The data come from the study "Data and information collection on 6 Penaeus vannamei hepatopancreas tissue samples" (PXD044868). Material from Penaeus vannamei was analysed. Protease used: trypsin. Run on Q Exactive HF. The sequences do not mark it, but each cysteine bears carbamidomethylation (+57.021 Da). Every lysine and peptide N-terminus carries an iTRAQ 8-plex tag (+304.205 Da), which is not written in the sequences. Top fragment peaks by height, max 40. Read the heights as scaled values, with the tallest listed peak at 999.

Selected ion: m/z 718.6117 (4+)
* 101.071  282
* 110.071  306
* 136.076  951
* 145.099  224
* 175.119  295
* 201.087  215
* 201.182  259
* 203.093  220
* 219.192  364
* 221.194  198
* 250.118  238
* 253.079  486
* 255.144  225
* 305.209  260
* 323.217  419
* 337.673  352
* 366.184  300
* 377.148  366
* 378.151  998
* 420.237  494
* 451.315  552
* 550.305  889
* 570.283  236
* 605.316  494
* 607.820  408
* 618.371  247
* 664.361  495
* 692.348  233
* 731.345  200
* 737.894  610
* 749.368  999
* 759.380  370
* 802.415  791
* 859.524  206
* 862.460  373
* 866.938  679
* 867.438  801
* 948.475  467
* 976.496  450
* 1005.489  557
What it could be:
- DGQSGINYEEFLDALRPSMTAPR, firm, 99%
Modifications: only the fixed ones; Share of listed intensity explained: 62%; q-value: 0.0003; Taxon: Penaeus vannamei; Order not fixed by the main ion series: G2-Q3, A14-R16, P17-P22
Assignments: {"y1": 175.119, "y7": 759.380, "y10++": 550.305, "y11++": 607.820, "y12++": 664.361, "y13++": 737.894, "y14++": 802.415, "y15++": 866.938, "y16++": 948.475, "y17++": 1005.489, "b1": 420.237, "b3": 605.316, "b4": 692.348, "b5": 749.368, "b6": 862.460, "b7": 976.496, "y2-NH3": 255.144, "immonium Q": 101.071, "immonium Y": 136.076, "y15++ 13C": 867.438}